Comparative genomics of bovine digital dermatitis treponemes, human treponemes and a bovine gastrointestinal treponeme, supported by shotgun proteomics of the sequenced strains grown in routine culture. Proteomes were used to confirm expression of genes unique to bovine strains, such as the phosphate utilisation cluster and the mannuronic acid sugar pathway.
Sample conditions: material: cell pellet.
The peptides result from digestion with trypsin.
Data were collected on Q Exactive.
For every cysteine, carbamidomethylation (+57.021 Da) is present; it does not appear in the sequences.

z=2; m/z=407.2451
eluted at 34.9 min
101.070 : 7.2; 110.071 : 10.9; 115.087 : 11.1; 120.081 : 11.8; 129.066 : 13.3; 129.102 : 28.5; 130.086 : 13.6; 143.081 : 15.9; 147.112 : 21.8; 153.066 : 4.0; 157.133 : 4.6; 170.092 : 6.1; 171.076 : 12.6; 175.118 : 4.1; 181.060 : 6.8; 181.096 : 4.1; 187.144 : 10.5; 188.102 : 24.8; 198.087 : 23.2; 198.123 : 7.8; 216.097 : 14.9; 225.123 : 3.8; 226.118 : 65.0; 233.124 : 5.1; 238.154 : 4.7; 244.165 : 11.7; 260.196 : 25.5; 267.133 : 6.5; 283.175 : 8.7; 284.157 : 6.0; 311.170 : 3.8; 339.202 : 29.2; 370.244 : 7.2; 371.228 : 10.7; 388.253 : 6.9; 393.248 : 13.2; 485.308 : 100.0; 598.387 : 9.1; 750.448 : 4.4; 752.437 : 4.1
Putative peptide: NTIPQLK - 0.99
PTMs: none
Elemental formula: C36H64N10O11
Calculated monoisotopic mass: 812.4756 Da
Precursor mass error: +0.1 ppm
Share of listed intensity explained: 68%
Backbone bonds with an ion: 5 of 6
Precursor neutral mass: 812.476 Da
Order not fixed by the main ion series: N1-T2
Interpreted peaks:
101.070: imm. Q
129.102: y1-H2O
130.086: y1-NH3
147.112: y1
188.102: a2
198.087: b2-H2O
198.123: internal-PQ-CO
216.097: b2
226.118: internal-PQ
260.196: y2
311.170: b3-H2O
339.202: internal-IPQ
370.244: y3-H2O
371.228: y3-NH3
388.253: y3
485.308: y4
598.387: y5